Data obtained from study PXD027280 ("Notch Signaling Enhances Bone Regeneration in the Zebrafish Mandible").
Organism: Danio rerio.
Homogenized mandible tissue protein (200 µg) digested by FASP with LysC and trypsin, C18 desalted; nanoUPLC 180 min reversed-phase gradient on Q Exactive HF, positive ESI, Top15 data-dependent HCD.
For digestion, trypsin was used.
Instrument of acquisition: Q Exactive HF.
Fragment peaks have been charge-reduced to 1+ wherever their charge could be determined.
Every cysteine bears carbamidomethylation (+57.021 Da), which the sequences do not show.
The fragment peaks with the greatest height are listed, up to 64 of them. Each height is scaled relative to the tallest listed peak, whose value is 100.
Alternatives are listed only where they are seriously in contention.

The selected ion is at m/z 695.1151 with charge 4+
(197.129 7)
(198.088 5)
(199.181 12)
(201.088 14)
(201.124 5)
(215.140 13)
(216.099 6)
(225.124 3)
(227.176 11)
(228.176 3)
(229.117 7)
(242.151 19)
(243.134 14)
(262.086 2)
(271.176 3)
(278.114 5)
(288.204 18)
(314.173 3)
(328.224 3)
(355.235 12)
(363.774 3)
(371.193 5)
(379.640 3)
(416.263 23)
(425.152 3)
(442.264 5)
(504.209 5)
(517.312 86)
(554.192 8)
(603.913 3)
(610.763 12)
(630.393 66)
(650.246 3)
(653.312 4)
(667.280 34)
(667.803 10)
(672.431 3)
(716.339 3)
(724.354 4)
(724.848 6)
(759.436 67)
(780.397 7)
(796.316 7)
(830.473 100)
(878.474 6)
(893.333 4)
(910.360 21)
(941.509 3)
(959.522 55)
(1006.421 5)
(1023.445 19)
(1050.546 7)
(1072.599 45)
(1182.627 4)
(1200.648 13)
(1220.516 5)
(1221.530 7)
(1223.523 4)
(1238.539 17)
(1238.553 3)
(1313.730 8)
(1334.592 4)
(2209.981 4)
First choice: YNM[Oxidation]EIENLNTIILQLEAELTQLR
Confidence in the match: almost certain
Modified residues: oxidation on M3
Molecular formula: C121H201N31O41S
Backbone bonds with an ion: 18 of 22
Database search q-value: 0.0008
Neutral mass: 2776.431 Da
Explained peaks: 197.129 TI-18 internal, 198.088 NT-18 internal, 199.181 II-28 internal, 201.088 EA internal, 215.140 TI internal, 216.099 NT internal, 225.124 EI-18 internal, 227.176 II internal, 242.151 LQ internal, 243.134 EI internal, 262.086 NM[Oxidation] internal, 271.176 y2-17, 278.114 b2, 288.204 y2, 314.173 LEA internal, 328.224 TII internal, 355.235 ILQ internal, 371.193 QLE internal, 416.263 y3, 425.152 b3, 442.264 LNTI internal, 504.209 NM[Oxidation]EI internal, 517.312 y4, 554.192 b4, 630.393 y5, 650.246 b5-17, 667.280 b5, 759.436 y6, 796.316 b6, 830.473 y7, 893.333 b7-17, 910.360 b7, 941.509 y8-18, 959.522 y8, 1006.421 b8-17, 1023.445 b8, 1072.599 y9, 1200.648 y10, 1220.516 b10-18, 1238.539 b10, 1313.730 y11, 1334.592 b11-17